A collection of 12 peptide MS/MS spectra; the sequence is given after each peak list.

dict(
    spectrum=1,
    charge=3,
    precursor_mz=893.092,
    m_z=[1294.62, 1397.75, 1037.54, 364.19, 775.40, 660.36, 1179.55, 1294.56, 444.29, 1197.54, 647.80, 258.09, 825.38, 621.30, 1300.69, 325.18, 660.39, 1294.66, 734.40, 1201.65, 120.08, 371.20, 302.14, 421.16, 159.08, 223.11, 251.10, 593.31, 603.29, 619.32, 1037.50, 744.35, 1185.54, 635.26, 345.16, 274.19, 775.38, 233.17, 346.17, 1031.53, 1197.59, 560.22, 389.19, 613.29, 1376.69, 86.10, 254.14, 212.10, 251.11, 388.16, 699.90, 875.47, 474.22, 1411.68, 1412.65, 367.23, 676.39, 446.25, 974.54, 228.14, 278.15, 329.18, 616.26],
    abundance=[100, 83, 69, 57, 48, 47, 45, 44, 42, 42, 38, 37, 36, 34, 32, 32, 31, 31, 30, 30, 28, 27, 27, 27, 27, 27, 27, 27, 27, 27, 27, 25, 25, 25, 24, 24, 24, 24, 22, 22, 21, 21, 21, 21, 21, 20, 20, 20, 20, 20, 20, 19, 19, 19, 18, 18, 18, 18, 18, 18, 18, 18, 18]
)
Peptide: SYLAWIGFSAEGTPC[+57.0215]YVDSEGIVR
How sure: fairly high
Theoretical neutral mass: 2676.2530 Da
Protein's organism: Homo sapiens
Peak labels: 1294.62 = y11; 1037.54 = y9; 364.19 = b3; 775.40 = y7; 660.36 = y6; 1179.55 = y10-H2O; 444.29 = y4; 1197.54 = y10; 647.80 = y11(2+); 621.30 = b5; 120.08 = immonium F; 302.14 = int. VDS; 223.11 = a2; 251.10 = b2; 603.29 = b5-H2O; 274.19 = y2; 346.17 = b3-H2O; 86.10 = immonium L/I

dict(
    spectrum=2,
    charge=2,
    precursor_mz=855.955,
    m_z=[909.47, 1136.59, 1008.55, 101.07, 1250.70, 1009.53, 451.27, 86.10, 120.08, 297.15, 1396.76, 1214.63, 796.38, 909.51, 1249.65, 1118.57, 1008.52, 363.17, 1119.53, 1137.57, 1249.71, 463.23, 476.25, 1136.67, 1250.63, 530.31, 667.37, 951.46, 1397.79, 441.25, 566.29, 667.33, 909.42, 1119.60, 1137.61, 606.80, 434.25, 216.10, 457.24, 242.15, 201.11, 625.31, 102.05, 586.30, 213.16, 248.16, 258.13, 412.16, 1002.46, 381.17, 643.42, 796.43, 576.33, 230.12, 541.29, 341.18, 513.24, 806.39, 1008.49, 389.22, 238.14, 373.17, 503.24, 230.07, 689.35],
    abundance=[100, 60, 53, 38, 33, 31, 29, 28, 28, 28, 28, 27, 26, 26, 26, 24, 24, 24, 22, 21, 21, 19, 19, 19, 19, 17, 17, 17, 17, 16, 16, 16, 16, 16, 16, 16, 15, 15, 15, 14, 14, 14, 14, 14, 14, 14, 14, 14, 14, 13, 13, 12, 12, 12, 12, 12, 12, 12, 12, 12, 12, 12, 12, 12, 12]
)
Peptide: VSQFLQVLETDLYR
How sure: high
Theoretical neutral mass: 1709.8988 Da
Protein's organism: Homo sapiens
Peak labels: 909.47 = y7; 1136.59 = y9; 1008.55 = y8; 101.07 = immonium Q; 451.27 = y3; 86.10 = immonium L/I; 120.08 = immonium F; 297.15 = b3-H2O; 1396.76 = y11; 796.38 = y6; 1118.57 = y9-H2O; 476.25 = int. SQFL; 566.29 = y4; 667.33 = y5; 434.25 = y3-NH3; 102.05 = immonium E

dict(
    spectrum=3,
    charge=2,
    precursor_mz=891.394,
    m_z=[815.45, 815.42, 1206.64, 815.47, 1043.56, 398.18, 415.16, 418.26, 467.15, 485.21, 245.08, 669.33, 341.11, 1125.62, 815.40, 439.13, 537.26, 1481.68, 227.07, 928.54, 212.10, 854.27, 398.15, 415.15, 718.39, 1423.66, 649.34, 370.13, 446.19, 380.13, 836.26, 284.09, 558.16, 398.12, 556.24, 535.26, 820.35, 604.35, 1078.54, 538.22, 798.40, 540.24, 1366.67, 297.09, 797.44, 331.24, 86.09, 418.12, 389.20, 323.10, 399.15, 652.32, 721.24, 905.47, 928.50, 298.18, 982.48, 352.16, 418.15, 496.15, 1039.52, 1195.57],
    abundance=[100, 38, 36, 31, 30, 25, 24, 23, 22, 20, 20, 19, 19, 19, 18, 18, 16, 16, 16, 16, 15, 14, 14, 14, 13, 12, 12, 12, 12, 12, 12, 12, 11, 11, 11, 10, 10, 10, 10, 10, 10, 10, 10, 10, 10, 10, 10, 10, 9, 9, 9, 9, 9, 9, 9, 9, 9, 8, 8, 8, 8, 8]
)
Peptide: EDGGGC[+57.0215]YDIPNWSALK
How sure: high
Theoretical neutral mass: 1780.7726 Da
Protein's organism: Homo sapiens
Peak labels: 815.45 = y7; 1206.64 = y10; 1043.56 = y9; 418.26 = y4; 245.08 = b2; 341.11 = b4-H2O; 439.13 = int. C[+57.0215]YD; 227.07 = b2-H2O; 928.54 = y8; 212.10 = int. PN; 854.27 = b8; 718.39 = y6; 1423.66 = y12; 836.26 = b8-H2O; 284.09 = b3-H2O; 558.16 = b6-H2O; 604.35 = y5; 798.40 = y7-NH3; 1366.67 = y11; 797.44 = y7-H2O; 331.24 = y3; 721.24 = b7-H2O; 496.15 = int. GC[+57.0215]YD

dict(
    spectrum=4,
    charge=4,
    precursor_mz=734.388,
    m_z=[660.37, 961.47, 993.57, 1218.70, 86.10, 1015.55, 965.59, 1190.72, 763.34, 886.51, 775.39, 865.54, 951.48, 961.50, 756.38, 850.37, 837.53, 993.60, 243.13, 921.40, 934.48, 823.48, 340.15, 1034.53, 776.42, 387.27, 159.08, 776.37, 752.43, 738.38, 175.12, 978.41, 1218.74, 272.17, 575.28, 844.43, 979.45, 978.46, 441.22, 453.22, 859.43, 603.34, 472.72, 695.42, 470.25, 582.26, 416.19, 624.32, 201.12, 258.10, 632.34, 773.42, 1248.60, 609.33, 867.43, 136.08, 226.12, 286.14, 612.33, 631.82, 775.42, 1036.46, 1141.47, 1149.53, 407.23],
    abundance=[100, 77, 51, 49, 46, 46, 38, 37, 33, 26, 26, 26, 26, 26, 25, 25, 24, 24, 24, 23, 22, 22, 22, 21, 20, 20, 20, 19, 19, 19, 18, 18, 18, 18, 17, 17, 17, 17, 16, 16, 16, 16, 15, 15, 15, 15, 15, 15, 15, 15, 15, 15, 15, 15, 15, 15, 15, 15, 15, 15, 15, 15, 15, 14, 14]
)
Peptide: AVQTRPVLQPQPGSLNSSIWDGSEVLR
How sure: fairly high
Theoretical neutral mass: 2933.5359 Da
Protein's organism: Homo sapiens
Peak labels: 660.37 = y6; 961.47 = y8; 993.57 = b9; 1218.70 = b11; 86.10 = immonium L/I; 965.59 = a9; 775.39 = y7; 865.54 = b8; 387.27 = y3; 752.43 = b7; 738.38 = y13(2+); 175.12 = y1; 603.34 = y5; 472.72 = y8-NH3(2+); 1248.60 = y11

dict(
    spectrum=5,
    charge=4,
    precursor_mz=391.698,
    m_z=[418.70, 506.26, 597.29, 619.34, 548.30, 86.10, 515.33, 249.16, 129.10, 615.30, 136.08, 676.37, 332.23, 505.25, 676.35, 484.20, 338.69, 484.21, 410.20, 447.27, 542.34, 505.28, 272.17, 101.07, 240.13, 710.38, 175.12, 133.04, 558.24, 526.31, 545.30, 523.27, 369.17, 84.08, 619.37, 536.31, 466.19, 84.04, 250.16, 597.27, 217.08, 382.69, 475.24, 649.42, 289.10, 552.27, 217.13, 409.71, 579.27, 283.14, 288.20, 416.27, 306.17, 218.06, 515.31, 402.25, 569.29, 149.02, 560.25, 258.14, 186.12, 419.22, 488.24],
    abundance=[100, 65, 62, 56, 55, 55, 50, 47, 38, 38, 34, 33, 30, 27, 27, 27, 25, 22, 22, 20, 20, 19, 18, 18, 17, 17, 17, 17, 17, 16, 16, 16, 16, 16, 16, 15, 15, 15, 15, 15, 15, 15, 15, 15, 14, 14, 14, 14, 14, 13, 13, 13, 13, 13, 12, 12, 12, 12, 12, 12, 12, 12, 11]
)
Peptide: EKEDLLC[+57.0215]GATDGKK
How sure: high
Theoretical neutral mass: 1562.7610 Da
Protein's organism: Homo sapiens
Peak labels: 418.70 = y8(2+); 597.29 = b5-H2O; 619.34 = y6; 548.30 = y5; 86.10 = immonium L/I; 129.10 = y1-H2O; 615.30 = b5; 332.23 = y3; 676.35 = y7; 484.20 = b4-H2O; 338.69 = y7(2+); 447.27 = y4; 240.13 = b2-H2O; 710.38 = b6-H2O; 133.04 = immonium C(cam); 523.27 = y10-NH3(2+); 369.17 = b3-H2O; 84.04 = immonium E-H2O; 475.24 = y9(2+)

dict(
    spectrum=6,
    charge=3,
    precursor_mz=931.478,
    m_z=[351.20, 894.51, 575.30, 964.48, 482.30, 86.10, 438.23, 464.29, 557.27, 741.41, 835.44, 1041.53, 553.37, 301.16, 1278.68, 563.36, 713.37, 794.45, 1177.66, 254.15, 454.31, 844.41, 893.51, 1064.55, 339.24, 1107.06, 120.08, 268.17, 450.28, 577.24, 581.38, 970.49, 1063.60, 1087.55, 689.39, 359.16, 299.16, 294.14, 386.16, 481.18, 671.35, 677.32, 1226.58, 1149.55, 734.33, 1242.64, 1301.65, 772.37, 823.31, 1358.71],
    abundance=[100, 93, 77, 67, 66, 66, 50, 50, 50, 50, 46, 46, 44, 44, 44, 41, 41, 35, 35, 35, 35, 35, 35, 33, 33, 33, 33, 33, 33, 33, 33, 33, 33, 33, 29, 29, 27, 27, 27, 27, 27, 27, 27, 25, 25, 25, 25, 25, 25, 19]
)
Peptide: VPGLTLPSGAFSDC[+57.0215]LTIVEFLHSFGK
How sure: fairly high
Theoretical neutral mass: 2791.4255 Da
Protein's organism: Homo sapiens
Peak labels: 351.20 = y3; 575.30 = y5; 964.48 = y8; 438.23 = y4; 557.27 = y5-H2O; 835.44 = y7; 563.36 = b6-H2O; 254.15 = b3; 893.51 = b10; 450.28 = b5-H2O; 671.35 = y6-NH3; 1242.64 = b13

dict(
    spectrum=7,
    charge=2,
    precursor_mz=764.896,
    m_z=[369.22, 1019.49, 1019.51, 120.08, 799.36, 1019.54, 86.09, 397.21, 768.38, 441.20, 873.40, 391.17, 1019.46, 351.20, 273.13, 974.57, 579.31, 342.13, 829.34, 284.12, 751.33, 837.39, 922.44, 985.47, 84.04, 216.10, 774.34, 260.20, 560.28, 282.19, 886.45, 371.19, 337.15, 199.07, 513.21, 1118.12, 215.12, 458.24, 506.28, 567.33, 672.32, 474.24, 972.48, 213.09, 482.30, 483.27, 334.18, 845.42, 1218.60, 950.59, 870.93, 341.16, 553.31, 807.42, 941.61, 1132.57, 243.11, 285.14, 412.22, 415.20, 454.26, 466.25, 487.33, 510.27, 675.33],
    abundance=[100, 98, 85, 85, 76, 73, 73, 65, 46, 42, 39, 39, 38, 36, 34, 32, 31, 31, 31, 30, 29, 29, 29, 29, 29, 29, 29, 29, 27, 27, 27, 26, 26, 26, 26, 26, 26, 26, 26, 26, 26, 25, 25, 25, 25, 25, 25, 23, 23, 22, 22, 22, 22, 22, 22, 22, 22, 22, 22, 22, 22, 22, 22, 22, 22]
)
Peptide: [-17.0265]-QATLIPDEVFDAVK
How sure: fairly high
Theoretical neutral mass: 1527.7821 Da
Protein's organism: Homo sapiens
Peak labels: 1019.51 = y9; 120.08 = immonium F; 86.09 = immonium L/I; 397.21 = b4; 441.20 = int. PDEV; 579.31 = y5; 342.13 = int. PDE; 284.12 = b3; 922.44 = y8; 84.04 = a1; 807.42 = y7; 1132.57 = y10

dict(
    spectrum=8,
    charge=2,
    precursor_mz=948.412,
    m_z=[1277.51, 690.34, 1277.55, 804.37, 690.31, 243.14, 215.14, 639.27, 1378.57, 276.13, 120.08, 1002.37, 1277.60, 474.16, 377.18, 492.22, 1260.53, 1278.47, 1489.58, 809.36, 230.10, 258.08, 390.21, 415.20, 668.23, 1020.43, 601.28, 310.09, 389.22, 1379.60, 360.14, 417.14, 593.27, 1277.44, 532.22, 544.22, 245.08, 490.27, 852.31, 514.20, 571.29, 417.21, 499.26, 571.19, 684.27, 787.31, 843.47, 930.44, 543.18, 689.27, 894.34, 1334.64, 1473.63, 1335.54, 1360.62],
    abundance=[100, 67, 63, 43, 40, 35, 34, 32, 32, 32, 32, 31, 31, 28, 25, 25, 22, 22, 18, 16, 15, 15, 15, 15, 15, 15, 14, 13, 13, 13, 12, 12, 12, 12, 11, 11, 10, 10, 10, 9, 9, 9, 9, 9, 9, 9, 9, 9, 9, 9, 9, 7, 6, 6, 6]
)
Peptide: ELFQTPC[+57.0215]TDNPTTDEK
How sure: fairly high
Theoretical neutral mass: 1894.8255 Da
Protein's organism: Homo sapiens
Peak labels: 1277.51 = y11; 690.34 = y6; 804.37 = y7; 215.14 = a2; 639.27 = y11(2+); 1378.57 = y12; 120.08 = immonium F; 474.16 = int. PC[+57.0215]TD; 377.18 = int. FQT; 492.22 = y4; 1260.53 = y11-NH3; 1489.58 = y13-NH3; 390.21 = b3; 1020.43 = y9; 389.22 = int. LFQ; 593.27 = y5; 544.22 = int. PTTDE

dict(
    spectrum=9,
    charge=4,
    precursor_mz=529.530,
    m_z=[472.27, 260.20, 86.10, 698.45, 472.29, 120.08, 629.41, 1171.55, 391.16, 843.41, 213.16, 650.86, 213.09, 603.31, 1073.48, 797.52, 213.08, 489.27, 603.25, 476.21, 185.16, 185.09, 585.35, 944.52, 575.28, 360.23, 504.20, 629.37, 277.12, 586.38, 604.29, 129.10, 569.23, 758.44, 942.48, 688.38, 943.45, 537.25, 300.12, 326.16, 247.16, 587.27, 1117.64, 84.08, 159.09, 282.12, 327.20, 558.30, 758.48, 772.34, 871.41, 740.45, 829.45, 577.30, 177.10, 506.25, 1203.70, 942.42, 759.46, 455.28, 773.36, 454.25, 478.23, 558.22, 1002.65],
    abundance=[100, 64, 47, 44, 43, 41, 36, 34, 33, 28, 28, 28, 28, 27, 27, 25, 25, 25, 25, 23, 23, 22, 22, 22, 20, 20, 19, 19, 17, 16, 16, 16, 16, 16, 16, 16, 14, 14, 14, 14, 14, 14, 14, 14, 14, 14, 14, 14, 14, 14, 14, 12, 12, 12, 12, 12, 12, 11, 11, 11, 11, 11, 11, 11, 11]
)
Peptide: IVFENPDPSDGFVLIPDLK
How sure: high
Theoretical neutral mass: 2114.0936 Da
Protein's organism: Homo sapiens
Peak labels: 472.27 = y4; 260.20 = y2; 86.10 = immonium L/I; 698.45 = y6; 120.08 = immonium F; 1171.55 = b11; 391.16 = int. FEN; 213.16 = b2; 650.86 = y12(2+); 603.31 = b5; 797.52 = y7; 489.27 = b4; 185.16 = a2; 585.35 = y5; 360.23 = b3; 943.45 = y17-NH3(2+); 84.08 = immonium K-NH3

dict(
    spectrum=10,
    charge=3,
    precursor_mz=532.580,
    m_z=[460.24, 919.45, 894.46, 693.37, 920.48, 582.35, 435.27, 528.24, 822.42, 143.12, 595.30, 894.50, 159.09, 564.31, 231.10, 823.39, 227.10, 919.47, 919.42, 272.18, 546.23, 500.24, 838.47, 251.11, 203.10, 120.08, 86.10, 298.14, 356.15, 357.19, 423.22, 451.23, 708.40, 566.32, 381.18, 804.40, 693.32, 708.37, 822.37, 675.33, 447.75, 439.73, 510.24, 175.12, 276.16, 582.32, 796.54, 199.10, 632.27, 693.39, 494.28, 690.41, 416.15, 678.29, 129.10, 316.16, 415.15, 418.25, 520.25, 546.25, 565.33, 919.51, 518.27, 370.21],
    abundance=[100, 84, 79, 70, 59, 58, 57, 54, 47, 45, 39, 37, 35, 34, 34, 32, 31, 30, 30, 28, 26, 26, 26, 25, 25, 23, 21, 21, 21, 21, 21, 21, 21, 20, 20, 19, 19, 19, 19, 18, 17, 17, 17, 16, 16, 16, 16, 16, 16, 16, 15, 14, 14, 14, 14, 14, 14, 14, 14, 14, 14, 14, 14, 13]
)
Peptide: TEDSLMPEEEFLR
How sure: high
Theoretical neutral mass: 1594.7185 Da
Protein's organism: Homo sapiens
Peak labels: 460.24 = y7(2+); 919.45 = y7; 693.37 = y5; 435.27 = y3; 528.24 = b5-H2O; 564.31 = y4; 231.10 = b2; 546.23 = b5; 203.10 = a2; 120.08 = immonium F; 86.10 = immonium L/I; 356.15 = int. PEE; 451.23 = y7-H2O(2+); 804.40 = y6-H2O; 175.12 = y1; 415.15 = b4-H2O; 418.25 = y3-NH3

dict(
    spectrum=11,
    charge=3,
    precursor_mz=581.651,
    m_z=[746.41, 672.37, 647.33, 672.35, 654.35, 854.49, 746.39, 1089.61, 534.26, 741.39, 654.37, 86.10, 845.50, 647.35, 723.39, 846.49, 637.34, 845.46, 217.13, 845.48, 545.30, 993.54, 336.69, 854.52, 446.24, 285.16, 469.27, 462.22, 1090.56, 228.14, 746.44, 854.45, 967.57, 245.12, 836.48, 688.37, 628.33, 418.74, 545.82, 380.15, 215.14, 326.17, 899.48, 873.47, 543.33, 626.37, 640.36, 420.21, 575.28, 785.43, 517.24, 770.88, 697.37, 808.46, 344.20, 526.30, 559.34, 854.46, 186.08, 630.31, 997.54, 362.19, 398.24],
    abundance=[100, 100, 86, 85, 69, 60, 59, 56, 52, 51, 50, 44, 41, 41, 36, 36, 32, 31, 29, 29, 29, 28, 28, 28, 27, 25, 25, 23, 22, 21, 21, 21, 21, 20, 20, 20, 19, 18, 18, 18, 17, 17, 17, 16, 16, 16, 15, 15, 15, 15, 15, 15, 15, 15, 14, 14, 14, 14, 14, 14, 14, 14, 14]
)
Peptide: VQGIAGQPFVVLNSGEK
How sure: high
Theoretical neutral mass: 1741.9363 Da
Protein's organism: Homo sapiens
Peak labels: 746.41 = y7; 647.33 = y6; 654.35 = b7; 1089.61 = y10; 534.26 = y5; 86.10 = immonium L/I; 637.34 = b7-NH3; 845.48 = y8; 545.30 = y10(2+); 469.27 = b5; 228.14 = b2; 626.37 = a7; 420.21 = y4; 344.20 = int. PFV; 526.30 = b6; 630.31 = y6-NH3; 997.54 = b10; 398.24 = b4

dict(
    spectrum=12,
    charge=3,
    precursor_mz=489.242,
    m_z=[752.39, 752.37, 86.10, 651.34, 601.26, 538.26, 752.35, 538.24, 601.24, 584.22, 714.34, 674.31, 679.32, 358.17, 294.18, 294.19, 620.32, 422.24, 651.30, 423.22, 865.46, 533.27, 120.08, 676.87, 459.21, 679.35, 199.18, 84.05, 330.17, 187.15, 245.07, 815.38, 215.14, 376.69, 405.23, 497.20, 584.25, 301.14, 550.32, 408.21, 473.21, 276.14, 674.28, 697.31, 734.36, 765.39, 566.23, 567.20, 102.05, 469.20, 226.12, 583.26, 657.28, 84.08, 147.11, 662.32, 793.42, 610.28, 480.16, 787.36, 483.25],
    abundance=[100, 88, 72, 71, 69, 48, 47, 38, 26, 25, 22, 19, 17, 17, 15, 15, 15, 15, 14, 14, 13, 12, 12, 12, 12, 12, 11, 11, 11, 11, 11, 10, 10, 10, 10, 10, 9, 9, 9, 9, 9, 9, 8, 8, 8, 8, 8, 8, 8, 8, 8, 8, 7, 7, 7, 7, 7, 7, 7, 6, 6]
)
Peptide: NKDDQITLDEFK
How sure: high
Theoretical neutral mass: 1464.7096 Da
Protein's organism: Homo sapiens
Peak labels: 752.37 = y6; 86.10 = immonium L/I; 651.34 = y5; 601.26 = b5; 538.24 = y4; 584.22 = b5-NH3; 714.34 = b6; 358.17 = b3; 294.18 = y2; 651.30 = b11-H2O(2+); 423.22 = y3; 865.46 = y7; 120.08 = immonium F; 330.17 = int. TLD; 245.07 = int. DE; 815.38 = b7; 215.14 = int. IT; 376.69 = y6(2+); 301.14 = b5(2+); 408.21 = b7(2+); 473.21 = b4; 697.31 = b6-NH3; 734.36 = y6-H2O; 102.05 = immonium E; 226.12 = b2-NH3; 84.08 = immonium K-NH3; 147.11 = y1; 483.25 = prec-H2O(3+)

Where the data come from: Sample organism: Homo sapiens. Shotgun proteome profiling of a human induced pluripotent stem cell line using a long monolithic silica C18 column without prefractionation. Replicate injections were measured to build a protein database; no experimental comparison is designed. Protein cleavage by trypsin. Analysis was carried out on TripleTOF 5600.